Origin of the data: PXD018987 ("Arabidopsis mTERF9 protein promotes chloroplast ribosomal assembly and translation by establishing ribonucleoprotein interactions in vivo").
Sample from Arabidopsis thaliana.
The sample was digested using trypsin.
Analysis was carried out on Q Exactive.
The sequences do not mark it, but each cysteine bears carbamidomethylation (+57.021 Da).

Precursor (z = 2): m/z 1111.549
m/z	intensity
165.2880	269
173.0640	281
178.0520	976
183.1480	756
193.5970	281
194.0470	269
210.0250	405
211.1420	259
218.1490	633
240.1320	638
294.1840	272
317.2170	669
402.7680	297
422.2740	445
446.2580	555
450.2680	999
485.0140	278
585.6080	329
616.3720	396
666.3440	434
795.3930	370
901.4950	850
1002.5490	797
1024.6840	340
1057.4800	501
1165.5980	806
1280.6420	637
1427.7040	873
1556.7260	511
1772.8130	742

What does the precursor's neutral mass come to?
2221.083 Da, i.e. (m/z − 1.00728) × 2.

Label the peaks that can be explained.
m/z 218.1490: y(2)
m/z 317.2170: y(3)
m/z 446.2580: y(4)
m/z 901.4950: y(9)
m/z 1002.5490: y(10)
m/z 1165.5980: y(11)
m/z 1280.6420: y(12)
m/z 1427.7040: y(13)
m/z 1556.7260: y(14)
m/z 1772.8130: y(16)
m/z 240.1320: b(2)
m/z 450.2680: b(4)
m/z 666.3440: b(6)
m/z 795.3930: b(7)
m/z 1057.4800: b(9)
m/z 422.2740: a(4)
m/z 183.1480: int. PI-CO
m/z 211.1420: int. PI

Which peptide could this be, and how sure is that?
[Gln->pyro-Glu]-QKPISEEFDYTSGPTIEVAK
Estimated probability: 0.99

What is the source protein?
Large ribosomal subunit protein uL18c (RPL18, Q9SX68), residues 106 to 125 (shared; other genes: 1).

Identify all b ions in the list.
b2, b4, b6, b7 and b9.